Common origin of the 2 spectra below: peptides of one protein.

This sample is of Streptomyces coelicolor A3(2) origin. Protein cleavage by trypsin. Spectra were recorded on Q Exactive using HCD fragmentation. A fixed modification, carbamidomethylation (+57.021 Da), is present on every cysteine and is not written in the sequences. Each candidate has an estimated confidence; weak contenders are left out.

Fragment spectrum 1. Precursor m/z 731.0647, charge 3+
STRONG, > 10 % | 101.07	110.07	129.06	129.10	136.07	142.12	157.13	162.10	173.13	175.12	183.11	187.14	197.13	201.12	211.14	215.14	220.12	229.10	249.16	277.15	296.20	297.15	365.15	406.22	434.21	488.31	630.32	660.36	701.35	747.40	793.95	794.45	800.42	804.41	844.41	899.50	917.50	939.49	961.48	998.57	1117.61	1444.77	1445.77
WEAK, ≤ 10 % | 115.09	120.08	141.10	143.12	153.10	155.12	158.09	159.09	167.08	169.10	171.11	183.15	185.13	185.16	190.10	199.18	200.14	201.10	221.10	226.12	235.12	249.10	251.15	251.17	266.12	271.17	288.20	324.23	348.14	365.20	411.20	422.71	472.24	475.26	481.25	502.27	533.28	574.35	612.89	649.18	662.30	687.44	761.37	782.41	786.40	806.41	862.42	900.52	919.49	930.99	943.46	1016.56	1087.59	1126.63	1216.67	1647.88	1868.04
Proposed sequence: ITVPAQHPMVTVLGSGDSLLR
Confidence: 99%
Labelled peaks: 197.13 b2-H2O; 804.41 y8; 110.07 imm H; 488.31 y4; 175.12 y1; 215.14 b2; 917.50 y9; 1445.77 y14 iso1; 1444.77 y14; 296.20 b3-H2O; 434.21 int. PAQH; 187.14 a2; 173.13 int. TV-CO; 297.15 int. PAQ; 747.40 y7; 101.07 imm Q; 201.12 int. TV; 939.49 y18²⁺; 1117.61 y11; 660.36 y6; 183.11 int. TV-H2O; 229.10 int. PM; 1016.56 y10; 1216.67 y12; 141.10 int. PA-CO; 266.12 int. QH; 169.10 int. PA; 171.11 int. LG; 143.12 int. LG-CO; 271.17 y2-NH3; 288.20 y2; 782.41 y15-H2O²⁺; 786.40 y8-H2O; 662.30 int. PAQHPM; 201.10 int. PM-CO; 365.20 y7-H2O²⁺; 235.12 int. HP; 158.09 y1-NH3

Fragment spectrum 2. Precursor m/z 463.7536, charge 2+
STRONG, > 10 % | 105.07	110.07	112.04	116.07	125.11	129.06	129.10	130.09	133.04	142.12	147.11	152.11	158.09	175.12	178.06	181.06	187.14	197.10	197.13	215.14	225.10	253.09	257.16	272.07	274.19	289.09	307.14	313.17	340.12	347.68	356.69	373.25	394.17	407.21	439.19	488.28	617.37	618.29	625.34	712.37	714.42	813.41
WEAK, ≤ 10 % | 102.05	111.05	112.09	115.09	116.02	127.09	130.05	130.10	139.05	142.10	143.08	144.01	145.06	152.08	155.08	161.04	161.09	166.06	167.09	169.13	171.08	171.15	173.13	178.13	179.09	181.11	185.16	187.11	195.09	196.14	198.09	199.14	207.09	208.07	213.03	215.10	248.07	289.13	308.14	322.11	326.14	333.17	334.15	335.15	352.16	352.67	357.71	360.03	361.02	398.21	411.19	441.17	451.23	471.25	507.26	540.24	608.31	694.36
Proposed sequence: LTSHDVVR
Confidence: 99%
Labelled peaks: 488.28 y4; 110.07 imm H; 313.17 y5²⁺; 175.12 y1; 712.37 y6; 373.25 y3; 625.34 y5; 225.10 int. SH; 356.69 y6²⁺; 187.14 a2; 813.41 y7; 340.12 int. SHD; 197.13 b2-H2O; 253.09 int. HD; 158.09 y1-NH3; 274.19 y2; 407.21 y7²⁺; 347.68 y6-H2O²⁺; 439.19 int. SHDV; 197.10 int. SH-CO; 257.16 y2-NH3; 215.14 b2; 187.11 int. DV-CO; 352.16 int. HDV; 112.09 imm R-NH3; 215.10 int. DV; 471.25 y4-NH3; 207.09 int. SH-H2O; 441.17 int. TSHD; 322.11 int. SHD-H2O; 171.15 int. VV-CO; 398.21 y7-H2O²⁺; 608.31 y5-NH3; 694.36 y6-H2O; 199.14 int. VV; 326.14 int. TSH

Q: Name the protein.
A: PhoH-like protein (SCO2532, Q9L2L5).

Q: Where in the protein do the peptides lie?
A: ITVPAQHPMVTVLGSGDSLLR (19-39), LTSHDVVR (312-319).

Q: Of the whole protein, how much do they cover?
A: 8% (29 of 359 residues).